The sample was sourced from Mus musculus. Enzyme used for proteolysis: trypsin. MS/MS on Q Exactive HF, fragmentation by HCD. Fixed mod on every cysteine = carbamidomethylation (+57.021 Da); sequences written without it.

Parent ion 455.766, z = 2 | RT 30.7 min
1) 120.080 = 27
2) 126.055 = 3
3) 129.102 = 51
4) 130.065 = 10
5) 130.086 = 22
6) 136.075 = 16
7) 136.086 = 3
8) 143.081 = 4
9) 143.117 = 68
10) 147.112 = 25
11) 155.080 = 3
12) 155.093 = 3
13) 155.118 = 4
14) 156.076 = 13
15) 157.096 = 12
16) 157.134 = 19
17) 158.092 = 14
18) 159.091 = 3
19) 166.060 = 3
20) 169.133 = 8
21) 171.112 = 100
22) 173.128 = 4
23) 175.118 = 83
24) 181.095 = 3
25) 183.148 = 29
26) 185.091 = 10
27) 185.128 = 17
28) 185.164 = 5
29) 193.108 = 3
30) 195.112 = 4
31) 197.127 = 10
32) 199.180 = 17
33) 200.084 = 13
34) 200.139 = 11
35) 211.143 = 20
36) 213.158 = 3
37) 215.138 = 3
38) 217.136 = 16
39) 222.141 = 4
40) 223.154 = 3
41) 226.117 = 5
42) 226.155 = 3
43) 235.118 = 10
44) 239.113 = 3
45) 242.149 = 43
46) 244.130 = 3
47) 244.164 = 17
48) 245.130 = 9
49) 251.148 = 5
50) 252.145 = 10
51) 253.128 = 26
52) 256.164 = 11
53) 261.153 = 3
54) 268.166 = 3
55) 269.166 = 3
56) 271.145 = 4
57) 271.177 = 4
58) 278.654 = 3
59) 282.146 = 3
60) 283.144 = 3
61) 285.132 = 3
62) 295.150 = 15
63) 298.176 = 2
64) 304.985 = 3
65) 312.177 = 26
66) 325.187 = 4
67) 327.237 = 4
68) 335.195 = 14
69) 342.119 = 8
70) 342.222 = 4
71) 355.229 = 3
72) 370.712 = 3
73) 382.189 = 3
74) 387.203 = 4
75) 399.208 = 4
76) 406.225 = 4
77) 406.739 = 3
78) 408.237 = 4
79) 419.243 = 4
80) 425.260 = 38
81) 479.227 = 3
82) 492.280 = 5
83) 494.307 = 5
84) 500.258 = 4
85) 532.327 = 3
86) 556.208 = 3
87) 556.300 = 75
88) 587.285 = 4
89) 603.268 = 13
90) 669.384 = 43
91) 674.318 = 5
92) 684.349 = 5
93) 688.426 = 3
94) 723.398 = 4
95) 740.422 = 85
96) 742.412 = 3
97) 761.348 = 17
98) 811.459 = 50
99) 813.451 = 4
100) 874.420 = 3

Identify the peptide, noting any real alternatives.
VAALMIHR - firm, 99%

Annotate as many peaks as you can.
int(AA) (143.081), a2 (143.117), int(AL-CO) (157.134), y1-NH3 (158.092), b2 (171.112), y1 (175.118), int(AL) (185.128), int(LM-CO) (217.136), int(IH-CO) (223.154), b3 (242.149), int(LM) (245.130), int(IH) (251.148), int(AAL) (256.164), y4++ (278.654), y2-NH3 (295.150), y2 (312.177), a4 (327.237), y5++ (335.195), b4 (355.229), y6++ (370.712), int(MIH) (382.189), int(AALM) (387.203), y3-NH3 (408.237), y3 (425.260), y4 (556.300), y5 (669.384), y6-NH3 (723.398), y6 (740.422), y7 (811.459)

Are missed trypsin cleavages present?
No missed cleavages.